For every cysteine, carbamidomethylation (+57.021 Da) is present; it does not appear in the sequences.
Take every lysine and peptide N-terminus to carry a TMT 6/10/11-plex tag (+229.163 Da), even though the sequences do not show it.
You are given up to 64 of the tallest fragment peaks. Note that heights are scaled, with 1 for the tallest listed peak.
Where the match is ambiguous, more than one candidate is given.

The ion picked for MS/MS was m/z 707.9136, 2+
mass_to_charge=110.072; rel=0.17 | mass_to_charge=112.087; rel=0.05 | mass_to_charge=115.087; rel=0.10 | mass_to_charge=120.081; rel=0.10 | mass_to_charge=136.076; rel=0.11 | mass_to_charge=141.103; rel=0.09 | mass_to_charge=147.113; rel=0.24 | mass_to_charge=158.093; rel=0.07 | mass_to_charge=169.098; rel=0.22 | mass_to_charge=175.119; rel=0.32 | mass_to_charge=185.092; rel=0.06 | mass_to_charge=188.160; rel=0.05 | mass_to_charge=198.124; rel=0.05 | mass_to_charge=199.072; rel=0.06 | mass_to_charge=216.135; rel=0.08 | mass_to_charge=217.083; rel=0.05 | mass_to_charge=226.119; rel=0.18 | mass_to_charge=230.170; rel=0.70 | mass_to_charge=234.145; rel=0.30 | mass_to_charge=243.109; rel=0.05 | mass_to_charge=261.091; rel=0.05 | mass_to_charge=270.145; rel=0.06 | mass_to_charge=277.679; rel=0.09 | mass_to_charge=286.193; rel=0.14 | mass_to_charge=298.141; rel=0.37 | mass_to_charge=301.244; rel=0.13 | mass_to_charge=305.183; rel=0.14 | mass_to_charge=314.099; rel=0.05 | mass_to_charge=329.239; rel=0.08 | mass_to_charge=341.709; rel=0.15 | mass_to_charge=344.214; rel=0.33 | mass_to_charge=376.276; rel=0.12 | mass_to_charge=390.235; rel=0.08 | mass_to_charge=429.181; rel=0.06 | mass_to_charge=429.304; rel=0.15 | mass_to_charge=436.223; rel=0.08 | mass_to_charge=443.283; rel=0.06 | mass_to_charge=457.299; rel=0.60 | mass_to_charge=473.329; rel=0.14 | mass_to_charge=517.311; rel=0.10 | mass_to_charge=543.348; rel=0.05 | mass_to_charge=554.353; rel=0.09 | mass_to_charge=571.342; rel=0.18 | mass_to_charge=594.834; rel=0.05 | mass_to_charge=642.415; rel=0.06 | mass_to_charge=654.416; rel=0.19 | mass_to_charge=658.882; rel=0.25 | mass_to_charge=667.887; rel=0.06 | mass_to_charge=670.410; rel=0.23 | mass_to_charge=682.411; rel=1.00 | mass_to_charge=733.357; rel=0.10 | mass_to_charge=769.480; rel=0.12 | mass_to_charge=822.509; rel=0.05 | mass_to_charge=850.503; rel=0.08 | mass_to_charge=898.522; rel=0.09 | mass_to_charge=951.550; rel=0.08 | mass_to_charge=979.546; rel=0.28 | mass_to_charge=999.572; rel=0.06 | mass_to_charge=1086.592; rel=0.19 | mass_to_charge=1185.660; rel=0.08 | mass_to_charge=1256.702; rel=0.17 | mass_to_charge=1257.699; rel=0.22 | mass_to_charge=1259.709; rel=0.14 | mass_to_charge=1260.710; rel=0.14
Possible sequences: {"VGGQVVETQIR": "99%"}
Modified residues: only the fixed ones
Molecular formula: C58[13C]4H108N17[15N]O19
Theoretical neutral mass: 1413.8143 Da
Explained intensity: 25%
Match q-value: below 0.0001
Neutral mass: 1413.813 Da
Peak identities: 112.087 = immonium R-NH3, 158.093 = y1-NH3, 175.119 = y1, 230.170 = tag ion, 301.244 = a1, 329.239 = b1, 443.283 = b3, 517.311 = y4, 543.348 = a4, 571.342 = b4, 642.415 = a5, 670.410 = b5, 769.480 = b6, 898.522 = b7, 999.572 = b8, 1086.592 = y10

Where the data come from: The biological material was derived from Drosophila melanogaster. Recorded for this sample: extract: iPOND streptavidin pull-down of EdU-labelled nascent chromatin; multiplexed conditions: EdU pulse and thymidine chase replicates. Enzyme: trypsin. Fragmentation type: HCD.